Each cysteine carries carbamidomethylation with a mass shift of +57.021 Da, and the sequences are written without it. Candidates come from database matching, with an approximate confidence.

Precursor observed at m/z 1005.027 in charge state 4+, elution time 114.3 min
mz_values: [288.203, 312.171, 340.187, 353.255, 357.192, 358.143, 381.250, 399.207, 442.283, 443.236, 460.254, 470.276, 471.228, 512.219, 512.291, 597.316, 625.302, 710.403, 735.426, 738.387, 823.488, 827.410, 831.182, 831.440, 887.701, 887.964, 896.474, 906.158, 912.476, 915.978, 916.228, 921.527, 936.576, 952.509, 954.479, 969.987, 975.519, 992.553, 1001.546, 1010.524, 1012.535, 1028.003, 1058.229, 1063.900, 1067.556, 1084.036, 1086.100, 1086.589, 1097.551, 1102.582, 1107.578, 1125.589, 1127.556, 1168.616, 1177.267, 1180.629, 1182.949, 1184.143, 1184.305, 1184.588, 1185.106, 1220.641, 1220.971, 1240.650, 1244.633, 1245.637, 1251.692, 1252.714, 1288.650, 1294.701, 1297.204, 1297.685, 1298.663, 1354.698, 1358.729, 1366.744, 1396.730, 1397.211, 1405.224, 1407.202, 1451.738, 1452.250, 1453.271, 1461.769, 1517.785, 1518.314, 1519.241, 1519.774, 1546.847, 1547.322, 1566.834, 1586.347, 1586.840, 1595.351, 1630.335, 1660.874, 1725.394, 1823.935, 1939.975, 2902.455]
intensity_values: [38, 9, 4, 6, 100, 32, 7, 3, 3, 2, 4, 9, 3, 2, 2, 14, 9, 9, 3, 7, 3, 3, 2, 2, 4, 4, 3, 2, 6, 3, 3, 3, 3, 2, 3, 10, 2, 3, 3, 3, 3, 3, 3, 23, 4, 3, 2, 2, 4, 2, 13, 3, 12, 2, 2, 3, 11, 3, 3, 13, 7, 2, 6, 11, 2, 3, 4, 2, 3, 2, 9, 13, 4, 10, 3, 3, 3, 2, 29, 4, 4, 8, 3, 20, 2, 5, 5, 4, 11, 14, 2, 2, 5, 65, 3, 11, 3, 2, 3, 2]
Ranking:
1. GWLLPEMPGLITDILLSLDDRFLYFSNWLHGDLR via the M+1 peak | highly likely
Modifications: none; Cleavages seen: 23 of 33; Protein match: Methanethiol oxidase (SELENBP1, Q13228); Location: 300-333; Protein's organism: Homo sapiens
Peaks accounted for: y_2 at 288.203, internal-LPE at 340.187, b_3 at 357.192, internal-PEM at 358.143, internal-PGLI at 381.250, internal-MPGL at 399.207, a_4 at 442.283, y_4 at 460.254, b_4 at 470.276, internal-LPEM at 471.228, internal-YFSN at 512.219, y_5 at 597.316, internal-PEMPGL at 625.302, y_6 at 710.403, b_7 at 827.410, y_7 at 896.474, y_14++ at 912.476, y_15++ at 969.987, y_8 at 1010.524, y_25+++ at 1012.535, y_27+++ at 1063.900, y_17++ at 1084.036, y_9 at 1097.551, y_28+++ at 1107.578, y_18++ at 1127.556, y_30+++ at 1182.949, y_31+++ at 1220.641, y_31+++ 13C at 1220.971, y_20++ at 1240.650, y_10 at 1244.633, y_10 13C at 1245.637, y_21-NH3++ at 1288.650, y_21++ at 1297.204, y_22++ at 1354.698, y_23-NH3++ at 1396.730, y_23++ at 1405.224, b_25-NH3++ at 1451.738, b_25-NH3++ 13C at 1452.250, y_24-NH3++ at 1453.271, y_24++ at 1461.769, y_25++ at 1518.314, y_27-H2O++ at 1586.347, y_27-NH3++ at 1586.840, y_27++ at 1595.351, y_28++ at 1660.874, y_29++ at 1725.394, y_14 at 1823.935

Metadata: Sample from Homo sapiens. Conditions of this sample: material: lung tissue; clinical group: adjacent non-malignant lung tissue; method: nanoLC-MS/MS, Q Exactive Plus, data-dependent, label-free. Enzymatic digestion was performed using trypsin. The fragmentation method was HCD.